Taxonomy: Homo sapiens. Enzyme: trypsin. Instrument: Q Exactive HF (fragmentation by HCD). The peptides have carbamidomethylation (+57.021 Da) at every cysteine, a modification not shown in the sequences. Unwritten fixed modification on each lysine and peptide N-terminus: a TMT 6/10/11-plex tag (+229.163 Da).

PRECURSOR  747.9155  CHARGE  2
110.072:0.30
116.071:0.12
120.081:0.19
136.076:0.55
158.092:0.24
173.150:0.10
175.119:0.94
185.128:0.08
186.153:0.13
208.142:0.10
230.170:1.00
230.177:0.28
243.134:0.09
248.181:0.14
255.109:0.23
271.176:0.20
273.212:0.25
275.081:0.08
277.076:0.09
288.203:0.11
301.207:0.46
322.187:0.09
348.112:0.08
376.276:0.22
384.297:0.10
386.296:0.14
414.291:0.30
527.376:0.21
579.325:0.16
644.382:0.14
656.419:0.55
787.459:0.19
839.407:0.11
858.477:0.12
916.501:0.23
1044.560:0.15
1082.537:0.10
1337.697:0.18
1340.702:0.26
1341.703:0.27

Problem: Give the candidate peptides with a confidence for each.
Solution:
1. AILEMEQYIR [0.99]

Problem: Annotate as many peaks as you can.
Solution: 136.076 [imm Y] | 158.092 [y(1)-NH3] | 175.119 [y(1)] | 230.170 [whole tag] | 243.134 [internal LE] | 271.176 [y(2)-NH3] | 273.212 [a(1)] | 288.203 [y(2)] | 301.207 [b(1)] | 386.296 [a(2)] | 414.291 [b(2)] | 527.376 [b(3)] | 579.325 [y(4)] | 656.419 [b(4)] | 787.459 [b(5)] | 839.407 [y(6)] | 916.501 [b(6)] | 1044.560 [b(7)]